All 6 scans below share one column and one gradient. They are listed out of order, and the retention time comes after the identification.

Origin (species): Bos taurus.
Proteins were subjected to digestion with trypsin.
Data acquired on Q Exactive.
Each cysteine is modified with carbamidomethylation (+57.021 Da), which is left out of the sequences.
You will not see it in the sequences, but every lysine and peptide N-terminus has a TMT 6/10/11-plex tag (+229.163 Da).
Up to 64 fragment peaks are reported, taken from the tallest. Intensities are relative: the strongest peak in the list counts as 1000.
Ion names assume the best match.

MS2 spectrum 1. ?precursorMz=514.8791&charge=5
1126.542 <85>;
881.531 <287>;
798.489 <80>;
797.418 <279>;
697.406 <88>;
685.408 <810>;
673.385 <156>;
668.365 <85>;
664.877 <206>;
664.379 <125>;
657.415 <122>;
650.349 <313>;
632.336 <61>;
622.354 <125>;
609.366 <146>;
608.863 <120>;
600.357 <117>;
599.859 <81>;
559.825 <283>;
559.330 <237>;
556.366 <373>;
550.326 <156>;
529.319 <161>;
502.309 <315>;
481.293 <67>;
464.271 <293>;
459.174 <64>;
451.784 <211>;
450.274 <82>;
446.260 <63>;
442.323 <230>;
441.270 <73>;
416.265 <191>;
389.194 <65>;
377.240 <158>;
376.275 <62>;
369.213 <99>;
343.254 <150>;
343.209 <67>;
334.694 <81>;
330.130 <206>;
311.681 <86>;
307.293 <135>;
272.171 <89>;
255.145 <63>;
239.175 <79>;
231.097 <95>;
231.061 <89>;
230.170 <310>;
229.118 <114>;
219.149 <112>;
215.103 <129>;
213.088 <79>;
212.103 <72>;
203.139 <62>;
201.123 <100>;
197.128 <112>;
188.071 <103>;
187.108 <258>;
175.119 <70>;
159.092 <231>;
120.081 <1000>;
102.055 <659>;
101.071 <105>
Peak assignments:
* 175.12 = y1
* 272.17 = y2
* 416.27 = y5^2+
* 451.78 = y6^2+
* 502.31 = y7^2+
* 559.33 = y8^2+
* 608.86 = y9^2+
* 673.39 = y10^2+
* 377.24 = b1
* 464.27 = b2
* 650.35 = b3
* 797.42 = b4
* 1126.54 = b7
* 255.15 = y2-NH3
* 550.33 = y8-H2O^2+
* 599.86 = y9-H2O^2+
* 600.36 = y9-NH3^2+
* 664.38 = y10-H2O^2+
* 664.88 = y10-NH3^2+
* 446.26 = b2-H2O
* 632.34 = b3-H2O
* 622.35 = a3
* 187.11 = internal VD-CO
* 201.12 = internal VE-CO
* 215.10 = internal VD
* 229.12 = internal VE
* 231.06 = internal DD
* 330.13 = internal VDD
* 459.17 = internal DDVE
* 556.37 = internal TKP
* 657.42 = internal TTKP
* 102.06 = imm(E)
* 120.08 = imm(F)
* 159.09 = imm(W)
* 230.17 = whole tag
* 609.37 = y9^2+ iso1
Best candidate: FSWFVDDVEVNTATTKPR
P(correct): 0.99
tR = 90.4 min

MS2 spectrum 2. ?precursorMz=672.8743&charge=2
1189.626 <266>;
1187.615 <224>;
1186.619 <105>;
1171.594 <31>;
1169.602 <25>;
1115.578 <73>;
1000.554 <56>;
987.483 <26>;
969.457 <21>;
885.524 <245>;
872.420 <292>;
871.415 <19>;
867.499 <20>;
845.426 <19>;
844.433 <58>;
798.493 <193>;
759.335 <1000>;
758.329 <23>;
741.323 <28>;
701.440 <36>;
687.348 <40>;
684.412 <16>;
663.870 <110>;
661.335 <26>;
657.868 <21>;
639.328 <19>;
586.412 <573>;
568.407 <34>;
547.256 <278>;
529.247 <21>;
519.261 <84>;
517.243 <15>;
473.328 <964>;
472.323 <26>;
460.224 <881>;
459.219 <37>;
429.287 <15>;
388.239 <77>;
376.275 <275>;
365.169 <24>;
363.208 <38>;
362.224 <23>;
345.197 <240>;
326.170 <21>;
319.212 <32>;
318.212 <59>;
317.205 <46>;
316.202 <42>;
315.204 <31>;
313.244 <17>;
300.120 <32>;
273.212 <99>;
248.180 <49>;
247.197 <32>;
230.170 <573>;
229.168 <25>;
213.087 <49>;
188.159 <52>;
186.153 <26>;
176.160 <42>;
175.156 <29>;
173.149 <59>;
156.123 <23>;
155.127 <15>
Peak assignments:
* 376.28 = y1
* 473.33 = y2
* 586.41 = y3
* 701.44 = y4
* 798.49 = y5
* 885.52 = y6
* 1000.55 = y7
* 345.20 = b1
* 460.22 = b2
* 547.26 = b3
* 759.34 = b5
* 872.42 = b6
* 684.41 = y4-NH3
* 529.25 = b3-H2O
* 741.32 = b5-H2O
* 317.21 = a1
* 519.26 = a3
* 663.87 = p-H2O^2+
* 213.09 = internal PD
* 300.12 = internal DSP
* 326.17 = internal PDL
* 230.17 = whole tag
Best candidate: DDSPDLPK
P(correct): 0.99
tR = 58.9 min

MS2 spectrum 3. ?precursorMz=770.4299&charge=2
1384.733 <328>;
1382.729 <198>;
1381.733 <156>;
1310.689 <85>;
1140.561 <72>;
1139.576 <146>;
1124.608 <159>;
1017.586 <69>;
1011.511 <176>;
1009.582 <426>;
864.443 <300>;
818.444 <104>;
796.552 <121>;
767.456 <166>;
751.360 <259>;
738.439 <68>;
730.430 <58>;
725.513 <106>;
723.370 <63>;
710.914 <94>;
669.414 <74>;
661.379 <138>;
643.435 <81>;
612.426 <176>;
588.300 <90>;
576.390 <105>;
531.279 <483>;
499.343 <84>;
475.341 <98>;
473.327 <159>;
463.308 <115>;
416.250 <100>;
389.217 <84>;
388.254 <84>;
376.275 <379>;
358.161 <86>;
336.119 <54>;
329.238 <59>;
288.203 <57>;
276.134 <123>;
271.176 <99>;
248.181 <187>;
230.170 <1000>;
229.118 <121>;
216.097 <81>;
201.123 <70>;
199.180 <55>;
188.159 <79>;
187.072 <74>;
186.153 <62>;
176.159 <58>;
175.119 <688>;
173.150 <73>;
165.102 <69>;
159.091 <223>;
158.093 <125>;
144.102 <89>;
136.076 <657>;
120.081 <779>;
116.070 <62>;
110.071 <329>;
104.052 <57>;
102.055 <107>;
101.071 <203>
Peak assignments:
* 175.12 = y1
* 288.20 = y2
* 1009.58 = y8
* 1124.61 = y9
* 416.25 = b1
* 531.28 = b2
* 588.30 = b3
* 751.36 = b4
* 864.44 = b5
* 1011.51 = b6
* 1139.58 = b7
* 158.09 = y1-NH3
* 271.18 = y2-NH3
* 388.25 = a1
* 723.37 = a4
* 276.13 = internal FQ
* 336.12 = internal DGY
* 389.22 = internal LFQ
* 101.07 = imm(Q)
* 120.08 = imm(F)
* 136.08 = imm(Y)
* 159.09 = imm(W)
* 230.17 = whole tag
Best candidate: WDGYLFQLLR
P(correct): 0.99
tR = 108.8 min

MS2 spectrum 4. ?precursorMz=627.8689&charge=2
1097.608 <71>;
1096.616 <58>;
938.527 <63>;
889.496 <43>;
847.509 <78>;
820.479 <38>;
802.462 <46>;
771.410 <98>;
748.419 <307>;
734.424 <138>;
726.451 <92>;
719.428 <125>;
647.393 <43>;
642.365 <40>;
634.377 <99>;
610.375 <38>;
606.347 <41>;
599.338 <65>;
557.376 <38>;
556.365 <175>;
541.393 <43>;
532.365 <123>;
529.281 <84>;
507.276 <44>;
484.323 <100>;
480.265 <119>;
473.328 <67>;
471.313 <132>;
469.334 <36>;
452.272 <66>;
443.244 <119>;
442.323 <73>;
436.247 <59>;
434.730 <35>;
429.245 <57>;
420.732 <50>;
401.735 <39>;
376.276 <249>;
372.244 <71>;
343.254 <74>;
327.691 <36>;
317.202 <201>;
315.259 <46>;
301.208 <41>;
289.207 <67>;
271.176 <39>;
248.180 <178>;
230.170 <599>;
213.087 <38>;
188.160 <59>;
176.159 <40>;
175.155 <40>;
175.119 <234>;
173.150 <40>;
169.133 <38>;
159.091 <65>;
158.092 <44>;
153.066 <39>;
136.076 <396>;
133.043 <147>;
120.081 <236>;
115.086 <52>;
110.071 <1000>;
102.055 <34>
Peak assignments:
* 175.12 = y1
* 484.32 = y4
* 726.45 = y6
* 938.53 = y8
* 317.20 = b1
* 529.28 = b3
* 642.37 = b4
* 771.41 = b5
* 158.09 = y1-NH3
* 271.18 = y2-NH3
* 289.21 = a1
* 102.06 = imm(E)
* 230.17 = whole tag
Best candidate: SPDLEPVLR
P(correct): 0.98
Another precursor seems to contribute: AAVYNHFISDGVK (3+, m/z 627.02): b2 372.24, y1 376.28, b3 471.31, y3 532.37, b4 634.38, y4 647.39, y5 734.42, b5 748.42, y6 847.51
tR = 69.1 min

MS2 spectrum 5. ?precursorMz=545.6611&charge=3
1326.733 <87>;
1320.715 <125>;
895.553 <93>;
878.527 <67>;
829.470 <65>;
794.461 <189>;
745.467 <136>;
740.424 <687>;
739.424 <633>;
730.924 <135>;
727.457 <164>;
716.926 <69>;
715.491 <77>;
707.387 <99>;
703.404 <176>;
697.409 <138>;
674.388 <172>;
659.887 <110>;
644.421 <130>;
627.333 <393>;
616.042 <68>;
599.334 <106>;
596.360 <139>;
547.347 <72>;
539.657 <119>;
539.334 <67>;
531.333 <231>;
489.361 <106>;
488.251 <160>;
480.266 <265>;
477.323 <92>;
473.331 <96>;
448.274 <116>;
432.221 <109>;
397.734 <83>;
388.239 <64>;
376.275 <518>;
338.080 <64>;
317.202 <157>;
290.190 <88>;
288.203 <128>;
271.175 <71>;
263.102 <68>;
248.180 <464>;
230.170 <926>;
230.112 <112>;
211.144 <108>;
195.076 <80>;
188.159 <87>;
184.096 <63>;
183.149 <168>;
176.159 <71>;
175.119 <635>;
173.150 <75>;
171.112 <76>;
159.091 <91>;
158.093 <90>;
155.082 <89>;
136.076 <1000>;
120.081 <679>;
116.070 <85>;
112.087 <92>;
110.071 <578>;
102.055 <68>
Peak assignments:
* 175.12 = y1
* 288.20 = y2
* 895.55 = y5
* 659.89 = y8^2+
* 317.20 = b1
* 480.27 = b2
* 627.33 = b3
* 674.39 = b7^2+
* 730.92 = b8^2+
* 158.09 = y1-NH3
* 271.18 = y2-NH3
* 878.53 = y5-NH3
* 599.33 = a3
* 539.66 = p-H2O^3+
* 112.09 = imm(R-NH3)
* 120.08 = imm(F)
* 136.08 = imm(Y)
* 230.17 = whole tag
Best candidate: SYFLYSKLR
P(correct): 0.99
tR = 73.4 min

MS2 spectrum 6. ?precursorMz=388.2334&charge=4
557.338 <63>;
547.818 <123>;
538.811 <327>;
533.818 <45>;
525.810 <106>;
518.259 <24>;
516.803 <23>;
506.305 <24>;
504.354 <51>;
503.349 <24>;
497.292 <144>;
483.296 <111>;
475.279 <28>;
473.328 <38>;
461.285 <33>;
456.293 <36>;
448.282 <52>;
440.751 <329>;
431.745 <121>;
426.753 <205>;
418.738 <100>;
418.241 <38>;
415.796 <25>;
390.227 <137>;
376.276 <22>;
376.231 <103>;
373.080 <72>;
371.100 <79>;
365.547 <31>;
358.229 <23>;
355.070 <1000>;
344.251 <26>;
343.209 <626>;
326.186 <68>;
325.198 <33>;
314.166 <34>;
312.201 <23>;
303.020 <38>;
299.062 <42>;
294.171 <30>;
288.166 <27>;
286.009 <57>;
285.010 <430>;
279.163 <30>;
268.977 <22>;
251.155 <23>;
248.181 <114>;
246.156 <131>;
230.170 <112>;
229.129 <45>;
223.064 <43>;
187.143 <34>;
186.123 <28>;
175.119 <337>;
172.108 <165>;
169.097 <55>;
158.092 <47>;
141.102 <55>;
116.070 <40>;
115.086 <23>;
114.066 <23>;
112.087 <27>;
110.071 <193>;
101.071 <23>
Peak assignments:
* 175.12 = y1
* 246.16 = y2
* 343.21 = y3
* 172.11 = y3^2+
* 456.29 = y4
* 557.34 = y5
* 390.23 = b4^2+
* 440.75 = b5^2+
* 294.17 = b5^3+
* 497.29 = b6^2+
* 547.82 = b7^2+
* 365.55 = b7^3+
* 158.09 = y1-NH3
* 229.13 = y2-NH3
* 325.20 = y3-H2O
* 326.19 = y3-NH3
* 506.31 = b2-NH3
* 431.75 = b5-H2O^2+
* 538.81 = b7-H2O^2+
* 141.10 = internal PA-CO
* 169.10 = internal PA
* 101.07 = imm(Q)
* 110.07 = imm(H)
* 112.09 = imm(R-NH3)
* 230.17 = whole tag
Best candidate: RHQQTITIPAR
P(correct): 0.99
tR = 40.7 min